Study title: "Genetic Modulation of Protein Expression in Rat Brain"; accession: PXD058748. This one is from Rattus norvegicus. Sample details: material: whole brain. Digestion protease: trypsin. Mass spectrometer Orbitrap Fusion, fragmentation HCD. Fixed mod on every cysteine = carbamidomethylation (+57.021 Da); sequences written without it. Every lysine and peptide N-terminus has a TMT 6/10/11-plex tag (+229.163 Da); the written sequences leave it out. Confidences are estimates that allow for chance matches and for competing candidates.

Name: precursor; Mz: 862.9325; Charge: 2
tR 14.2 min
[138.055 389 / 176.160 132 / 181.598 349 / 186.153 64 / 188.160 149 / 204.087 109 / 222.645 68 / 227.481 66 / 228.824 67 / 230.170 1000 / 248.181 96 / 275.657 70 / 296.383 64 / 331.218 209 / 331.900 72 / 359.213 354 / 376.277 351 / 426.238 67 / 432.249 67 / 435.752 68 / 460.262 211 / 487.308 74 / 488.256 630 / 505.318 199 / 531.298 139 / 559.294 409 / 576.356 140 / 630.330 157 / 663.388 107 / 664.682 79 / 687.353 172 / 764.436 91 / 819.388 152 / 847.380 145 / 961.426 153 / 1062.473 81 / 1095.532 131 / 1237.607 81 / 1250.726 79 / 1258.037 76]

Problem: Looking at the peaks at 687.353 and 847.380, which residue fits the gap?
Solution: The difference is 160.027, which corresponds to cysteine (C) with carbamidomethylation, residue mass 160.031.

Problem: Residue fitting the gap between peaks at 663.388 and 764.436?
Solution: The gap comes to 101.048. The residue that fits is threonine (T), residue mass 101.048.

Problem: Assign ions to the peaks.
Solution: 230.170 tag ion, 331.218 a1, 359.213 b1, 376.277 y1, 460.262 a2, 487.308 y2-H2O, 488.256 b2, 505.318 y2, 531.298 a3, 559.294 b3, 576.356 y3, 630.330 b4, 663.388 y4, 687.353 b5, 764.436 y5, 819.388 a6, 847.380 b6, 961.426 b7, 1062.473 b8, 1095.532 y8, 1237.607 y10

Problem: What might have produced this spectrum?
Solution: EEAAGCNTSAEK
Estimated confidence: firm, 99%

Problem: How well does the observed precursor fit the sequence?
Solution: Theoretical m/z = 862.9299, thus error = +3.0 ppm.

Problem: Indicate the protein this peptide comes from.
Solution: Microtubule-associated protein 1A (Map1a, P34926), residues 1970 to 1981 (other genes whose proteins hold it: 1).

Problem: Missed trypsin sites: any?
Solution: No missed cleavages.